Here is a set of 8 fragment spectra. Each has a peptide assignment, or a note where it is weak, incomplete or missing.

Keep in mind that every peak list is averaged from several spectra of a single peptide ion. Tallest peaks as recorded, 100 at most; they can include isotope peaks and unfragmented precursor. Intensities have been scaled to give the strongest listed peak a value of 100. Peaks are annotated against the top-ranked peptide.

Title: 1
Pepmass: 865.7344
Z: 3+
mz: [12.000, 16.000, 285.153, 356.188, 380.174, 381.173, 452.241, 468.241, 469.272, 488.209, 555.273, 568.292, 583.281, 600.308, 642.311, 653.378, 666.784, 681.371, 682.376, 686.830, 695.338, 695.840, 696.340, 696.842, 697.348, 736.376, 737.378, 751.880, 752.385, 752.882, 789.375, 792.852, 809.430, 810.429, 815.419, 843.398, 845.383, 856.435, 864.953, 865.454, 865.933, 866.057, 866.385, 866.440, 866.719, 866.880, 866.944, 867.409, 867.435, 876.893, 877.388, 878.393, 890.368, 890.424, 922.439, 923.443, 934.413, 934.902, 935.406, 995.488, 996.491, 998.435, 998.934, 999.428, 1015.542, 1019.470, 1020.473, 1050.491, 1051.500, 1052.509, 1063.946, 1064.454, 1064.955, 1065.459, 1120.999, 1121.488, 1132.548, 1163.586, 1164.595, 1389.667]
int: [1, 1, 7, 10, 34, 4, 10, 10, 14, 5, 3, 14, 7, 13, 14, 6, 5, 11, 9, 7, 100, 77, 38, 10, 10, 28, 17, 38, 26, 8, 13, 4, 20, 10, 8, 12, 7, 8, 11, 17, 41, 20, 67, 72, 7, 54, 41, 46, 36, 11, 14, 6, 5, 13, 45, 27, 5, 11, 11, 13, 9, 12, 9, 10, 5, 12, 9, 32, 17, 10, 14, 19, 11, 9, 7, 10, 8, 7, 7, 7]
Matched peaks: {"468.241": "y4", "555.273": "y5 +S", "642.311": "y6 +S", "789.375": "y7 +F", "890.424": "y8 +T", "1019.470": "y9 +E", "1132.548": "y10 +L", "792.852": "y14(2+)", "876.893": "y16(2+) +PA", "934.413": "y17(2+) +D", "998.435": "y18(2+) +Q", "1063.946": "y19(2+) +M", "285.153": "b3 +LGN", "356.188": "b4 +A", "469.272": "b5 +L", "600.308": "b6 +M", "843.398": "b8 +QD", "452.241": "b5-17", "583.281": "b6-17", "922.439": "b9-18", "488.209": "int. LMQD", "877.388": "y16(2+) M+1", "923.443": "b9-18 M+1", "934.902": "y17(2+) M+1", "935.406": "y17(2+) M+2", "998.934": "y18(2+) M+1", "999.428": "y18(2+) M+2", "1020.473": "y9 M+1", "1064.454": "y19(2+) M+1", "1064.955": "y19(2+) M+2", "1065.459": "y19(2+) M+3"}
Rank 1: LGNALMQDPAM[Oxidation]SSMLETFSSPSHK
Confidence in the match: tentative, 55%
Other contenders: LGNALMQDPAMSSM[Oxidation]LETFSSPSHK - tentative, 45%

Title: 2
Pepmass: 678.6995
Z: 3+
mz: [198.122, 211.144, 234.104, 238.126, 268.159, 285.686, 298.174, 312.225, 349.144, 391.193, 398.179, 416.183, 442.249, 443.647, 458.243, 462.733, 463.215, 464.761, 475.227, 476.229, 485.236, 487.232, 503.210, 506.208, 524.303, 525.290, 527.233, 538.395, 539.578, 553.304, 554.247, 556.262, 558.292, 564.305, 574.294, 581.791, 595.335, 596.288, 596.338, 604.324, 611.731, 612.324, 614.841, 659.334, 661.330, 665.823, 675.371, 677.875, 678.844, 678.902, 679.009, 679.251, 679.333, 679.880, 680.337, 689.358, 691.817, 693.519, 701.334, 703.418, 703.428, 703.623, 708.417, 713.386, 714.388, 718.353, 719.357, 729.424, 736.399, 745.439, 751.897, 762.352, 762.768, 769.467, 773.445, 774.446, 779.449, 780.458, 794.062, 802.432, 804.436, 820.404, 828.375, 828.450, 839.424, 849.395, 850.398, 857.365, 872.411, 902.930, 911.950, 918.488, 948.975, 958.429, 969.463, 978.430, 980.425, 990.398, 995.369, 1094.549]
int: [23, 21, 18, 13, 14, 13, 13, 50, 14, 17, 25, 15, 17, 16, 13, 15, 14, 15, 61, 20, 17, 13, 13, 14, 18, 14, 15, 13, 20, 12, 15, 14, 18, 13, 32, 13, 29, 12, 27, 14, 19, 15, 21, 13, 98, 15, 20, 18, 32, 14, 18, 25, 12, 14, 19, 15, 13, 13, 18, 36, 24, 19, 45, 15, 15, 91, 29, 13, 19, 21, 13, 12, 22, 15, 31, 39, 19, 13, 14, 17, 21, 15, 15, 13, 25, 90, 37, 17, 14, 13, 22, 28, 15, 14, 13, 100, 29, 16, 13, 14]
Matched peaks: {"475.227": "y3 +WNR", "238.126": "y3(2+)", "574.294": "y4 +V", "661.330": "y5 +S", "718.353": "y6 +G", "849.395": "y7 +M", "978.430": "y8 +E", "312.225": "b3 +LVV", "773.445": "b8", "701.334": "y6-17", "416.183": "y7-18(2+)", "902.930": "y17-17(2+)", "349.144": "int. GAGY", "391.193": "int. GYIG", "476.229": "y3 M+1", "719.357": "y6 M+1", "850.398": "y7 M+1"}
Rank 1: LVVIGAGYIGLEMGSVWNR
Confidence in the match: fairly confident, 90%
Theoretical neutral mass: 2033.0768 Da
Share of listed intensity explained: 33%
Order not shown by the fragments: L1-V3, I4-Y8, I9-L11, W17-R19

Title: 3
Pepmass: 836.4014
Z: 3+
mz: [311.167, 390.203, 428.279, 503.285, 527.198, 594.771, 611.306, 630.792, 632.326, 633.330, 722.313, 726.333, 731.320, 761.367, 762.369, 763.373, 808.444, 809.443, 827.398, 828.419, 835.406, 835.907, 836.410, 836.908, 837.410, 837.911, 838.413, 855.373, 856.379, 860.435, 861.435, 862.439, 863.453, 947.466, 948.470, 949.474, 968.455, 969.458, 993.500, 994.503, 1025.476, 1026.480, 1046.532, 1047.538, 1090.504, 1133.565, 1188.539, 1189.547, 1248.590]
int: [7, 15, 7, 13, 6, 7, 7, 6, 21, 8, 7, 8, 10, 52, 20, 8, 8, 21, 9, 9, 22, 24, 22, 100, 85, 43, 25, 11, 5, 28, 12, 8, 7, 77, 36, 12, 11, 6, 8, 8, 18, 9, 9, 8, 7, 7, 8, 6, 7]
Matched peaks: {"390.203": "y4", "503.285": "y5 +I", "632.326": "y6 +E", "761.367": "y7 +E", "860.435": "y8 +V", "947.466": "y9 +S", "1046.532": "y10 +V", "1133.565": "y11 +S", "1248.590": "y12 +D", "611.306": "b6", "726.333": "b7 +D", "855.373": "b8 +E", "968.455": "b9 +L", "1025.476": "b10 +G", "1188.539": "b11 +Y", "311.167": "b3-18", "527.198": "int. PNADE", "633.330": "y6 M+1", "762.369": "y7 M+1", "763.373": "y7 M+2", "856.379": "b8 M+1", "861.435": "y8 M+1", "862.439": "y8 M+2", "863.453": "y8 M+3", "948.470": "y9 M+1", "949.474": "y9 M+2", "969.458": "b9 M+1", "1026.480": "b10 M+1", "1047.538": "y10 M+1", "1189.547": "b11 M+1"}
Rank 1: LSQPNADELGYADSVSVEEIGGTR
Confidence in the match: confident, 99%
Theoretical neutral mass: 2506.1823 Da
Share of listed intensity explained: 51%
Order not shown by the fragments: L1-A6, G21-R24

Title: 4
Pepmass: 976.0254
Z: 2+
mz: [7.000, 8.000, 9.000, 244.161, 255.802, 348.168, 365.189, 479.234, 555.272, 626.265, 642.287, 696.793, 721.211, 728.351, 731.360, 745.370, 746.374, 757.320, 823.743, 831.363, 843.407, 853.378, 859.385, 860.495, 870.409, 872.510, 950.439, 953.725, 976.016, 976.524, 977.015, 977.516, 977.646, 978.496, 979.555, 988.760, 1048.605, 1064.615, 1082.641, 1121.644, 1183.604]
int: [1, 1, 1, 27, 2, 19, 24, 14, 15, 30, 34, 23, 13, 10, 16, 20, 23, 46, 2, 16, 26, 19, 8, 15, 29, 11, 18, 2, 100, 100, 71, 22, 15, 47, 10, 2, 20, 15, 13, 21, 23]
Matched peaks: {"244.161": "y2 +PK", "365.189": "b3 +NHI", "479.234": "b4 +N", "642.287": "b5 +Y", "757.320": "b6 +D", "870.409": "b7 +I", "1064.615": "y9-17", "348.168": "b3-17", "853.378": "b7-17", "950.439": "b8-17", "976.016": "precursor(2+)", "976.524": "precursor(2+) M+1", "977.015": "precursor(2+) M+2", "977.516": "precursor(2+) M+3"}
Rank 1: NHINYDIPLEAWIKPK
Confidence in the match: fairly confident, 90%
Theoretical neutral mass: 1950.0363 Da
Share of listed intensity explained: 58%
Order not shown by the fragments: N1-I3, P8-K14, P15-K16

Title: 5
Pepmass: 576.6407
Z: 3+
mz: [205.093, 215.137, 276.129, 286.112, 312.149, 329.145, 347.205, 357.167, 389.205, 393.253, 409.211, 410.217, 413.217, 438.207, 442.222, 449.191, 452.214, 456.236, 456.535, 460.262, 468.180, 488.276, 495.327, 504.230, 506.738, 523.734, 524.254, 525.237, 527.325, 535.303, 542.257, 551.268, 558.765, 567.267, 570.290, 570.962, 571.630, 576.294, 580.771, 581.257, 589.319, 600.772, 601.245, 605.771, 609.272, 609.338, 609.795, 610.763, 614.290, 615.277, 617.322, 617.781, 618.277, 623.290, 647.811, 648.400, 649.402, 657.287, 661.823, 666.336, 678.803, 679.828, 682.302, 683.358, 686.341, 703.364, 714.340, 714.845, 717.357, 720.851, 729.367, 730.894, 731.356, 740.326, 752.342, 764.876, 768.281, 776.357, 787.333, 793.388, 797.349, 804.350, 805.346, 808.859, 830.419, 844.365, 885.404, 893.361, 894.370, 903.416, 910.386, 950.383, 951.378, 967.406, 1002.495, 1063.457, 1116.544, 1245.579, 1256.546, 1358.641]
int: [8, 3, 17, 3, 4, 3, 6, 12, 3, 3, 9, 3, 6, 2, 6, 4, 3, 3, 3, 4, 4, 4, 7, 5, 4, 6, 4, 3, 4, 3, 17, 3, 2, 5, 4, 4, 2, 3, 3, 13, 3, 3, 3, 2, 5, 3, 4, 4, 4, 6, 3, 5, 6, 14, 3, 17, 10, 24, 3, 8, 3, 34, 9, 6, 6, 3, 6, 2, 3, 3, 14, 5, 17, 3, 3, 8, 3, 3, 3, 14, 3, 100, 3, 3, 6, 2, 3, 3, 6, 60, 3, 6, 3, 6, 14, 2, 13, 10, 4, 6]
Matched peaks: {"409.211": "y3 +YAR", "581.257": "y5 +GD", "682.302": "y6 +T", "910.386": "y8 +NN", "967.406": "y9 +G", "617.781": "y12(2+) +PGL", "648.400": "b7", "893.361": "y8-17", "950.383": "y9-17", "1063.457": "y10-17", "609.272": "y12-17(2+)", "570.962": "precursor-17(3+)", "410.217": "y3 M+1", "618.277": "y12(2+) M+1", "649.402": "b7 M+1", "951.378": "y9-17 M+1"}
Rank 1: PAVILPGLGNNTGDYAR
Confidence in the match: fairly confident, 90%
Theoretical neutral mass: 1726.9002 Da
Share of listed intensity explained: 14%
Order not shown by the fragments: P1-L5, P6-G7, G13-D14, Y15-R17

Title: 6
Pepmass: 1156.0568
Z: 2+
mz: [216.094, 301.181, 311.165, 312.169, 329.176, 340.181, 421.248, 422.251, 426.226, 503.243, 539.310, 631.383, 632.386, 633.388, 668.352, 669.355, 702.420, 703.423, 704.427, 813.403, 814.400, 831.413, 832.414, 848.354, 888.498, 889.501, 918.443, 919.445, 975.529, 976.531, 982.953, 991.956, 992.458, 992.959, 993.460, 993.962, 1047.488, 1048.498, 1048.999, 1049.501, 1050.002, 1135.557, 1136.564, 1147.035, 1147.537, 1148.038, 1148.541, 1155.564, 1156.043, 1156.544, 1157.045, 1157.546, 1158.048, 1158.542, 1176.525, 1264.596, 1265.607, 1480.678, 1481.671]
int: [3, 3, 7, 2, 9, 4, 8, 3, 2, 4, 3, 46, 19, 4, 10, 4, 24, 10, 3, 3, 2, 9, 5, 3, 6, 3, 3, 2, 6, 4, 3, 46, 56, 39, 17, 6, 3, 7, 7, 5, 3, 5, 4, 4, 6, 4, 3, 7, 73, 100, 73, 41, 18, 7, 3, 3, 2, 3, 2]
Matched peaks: {"421.248": "y3 +FVR", "631.383": "y5 +PI", "702.420": "y6 +A", "888.498": "y7 +W", "975.529": "y8 +S", "1135.557": "y9 +C[Carbamidomethyl]", "1264.596": "y10 +E", "1480.678": "y12 +SE", "991.956": "y16(2+)", "1048.498": "y17(2+) +I", "216.094": "b2 +NT", "329.176": "b3 +I", "426.226": "b4 +P", "539.310": "b5 +L", "668.352": "b6 +E", "831.413": "b7 +Y", "918.443": "b8 +S", "1047.488": "b9 +E", "1176.525": "b10 +E", "982.953": "y16-18(2+)", "311.165": "b3-18", "813.403": "b7-18", "301.181": "a3", "1148.541": "a10", "1147.035": "precursor-18(2+)", "1156.043": "precursor(2+)", "340.181": "int. PLE", "503.243": "int. PLEY", "312.169": "b3-18 M+1", "422.251": "y3 M+1", "632.386": "y5 M+1", "633.388": "y5 M+2", "669.355": "b6 M+1", "703.423": "y6 M+1", "704.427": "y6 M+2", "814.400": "b7-18 M+1", "832.414": "b7 M+1", "889.501": "y7 M+1", "919.445": "b8 M+1", "976.531": "y8 M+1", "992.458": "y16(2+) M+1", "992.959": "y16(2+) M+2", "993.460": "y16(2+) M+3", "1048.999": "y17(2+) M+1", "1049.501": "y17(2+) M+2", "1050.002": "y17(2+) M+3", "1136.564": "y9 M+1", "1147.537": "precursor-18(2+) M+1", "1148.038": "precursor-18(2+) M+2", "1156.544": "precursor(2+) M+1", "1157.045": "precursor(2+) M+2", "1157.546": "precursor(2+) M+3", "1265.607": "y10 M+1", "1481.671": "y12 M+1"}
Rank 1: NTIPLEYSEEC[Carbamidomethyl]SWAPIFVR
Confidence in the match: confident, 99%
Theoretical neutral mass: 2310.0991 Da
Share of listed intensity explained: 95%
Order not shown by the fragments: N1-T2, P15-I16, F17-R19

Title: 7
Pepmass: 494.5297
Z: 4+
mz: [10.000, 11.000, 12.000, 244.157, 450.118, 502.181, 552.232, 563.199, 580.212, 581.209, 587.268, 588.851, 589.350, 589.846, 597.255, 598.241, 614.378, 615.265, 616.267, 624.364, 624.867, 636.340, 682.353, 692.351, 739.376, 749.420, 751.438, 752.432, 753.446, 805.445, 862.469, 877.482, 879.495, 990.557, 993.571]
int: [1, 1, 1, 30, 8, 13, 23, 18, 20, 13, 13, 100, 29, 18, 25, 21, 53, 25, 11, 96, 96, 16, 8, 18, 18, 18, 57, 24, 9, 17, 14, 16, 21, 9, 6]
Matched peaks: {"244.157": "y2 +PK", "614.378": "y5 +ELK", "751.438": "y6 +H", "879.495": "y7 +Q", "588.851": "y10(2+) +ALL", "624.364": "y11(2+) +A", "615.265": "b6", "862.469": "y7-17", "597.255": "b6-18", "598.241": "b6-17", "587.268": "a6", "589.350": "y10(2+) M+1", "589.846": "y10(2+) M+2", "616.267": "b6 M+1", "624.867": "y11(2+) M+1", "752.432": "y6 M+1", "753.446": "y6 M+2"}
Rank 1: LNNN[Deamidated]GTLAALLQHELKPK
Confidence in the match: tentative, 55%
Other contenders: LN[Deamidated]NNGTLAALLQHELKPK - doubtful, 25%; LNN[Deamidated]NGTLAALLQHELKPK - doubtful, 10%

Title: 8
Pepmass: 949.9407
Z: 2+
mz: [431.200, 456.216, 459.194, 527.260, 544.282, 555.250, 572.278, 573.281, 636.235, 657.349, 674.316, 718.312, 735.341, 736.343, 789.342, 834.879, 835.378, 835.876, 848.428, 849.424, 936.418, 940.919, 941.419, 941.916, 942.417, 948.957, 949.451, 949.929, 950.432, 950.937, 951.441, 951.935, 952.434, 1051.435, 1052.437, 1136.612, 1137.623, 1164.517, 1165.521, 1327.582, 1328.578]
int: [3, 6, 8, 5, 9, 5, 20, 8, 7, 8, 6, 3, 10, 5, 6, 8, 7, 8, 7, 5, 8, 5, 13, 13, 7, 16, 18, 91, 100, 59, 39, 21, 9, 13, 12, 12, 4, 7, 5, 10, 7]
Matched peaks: {"456.216": "y4", "674.316": "y6 +AF", "789.342": "y7 +D", "936.418": "y8 +F", "1051.435": "y9 +N[Deamidated]", "1164.517": "y10 +L", "1327.582": "y11 +Y", "834.879": "y14(2+) +NNI", "459.194": "b4", "572.278": "b5 +I", "735.341": "b6 +Y", "848.428": "b7 +L", "555.250": "b5-17", "718.312": "b6-17", "431.200": "a4", "544.282": "a5", "940.919": "precursor-18(2+)", "941.419": "precursor-17(2+)", "949.929": "precursor(2+)", "573.281": "b5 M+1", "736.343": "b6 M+1", "835.378": "y14(2+) M+1", "835.876": "y14(2+) M+2", "849.424": "b7 M+1", "941.916": "precursor-17(2+) M+1", "942.417": "precursor-17(2+) M+2", "950.432": "precursor(2+) M+1", "950.937": "precursor(2+) M+2", "951.441": "precursor(2+) M+3", "1052.437": "y9 M+1", "1165.521": "y10 M+1", "1328.578": "y11 M+1"}
Rank 1: MVNNIYLN[Deamidated]FDAFHGDK
Confidence in the match: confident, 99%
Theoretical neutral mass: 1897.8669 Da
Share of listed intensity explained: 84%
Order not shown by the fragments: M1-V2, A11-F12, H13-K16

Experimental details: Derived from Zea mays. Fragmentation method: CID.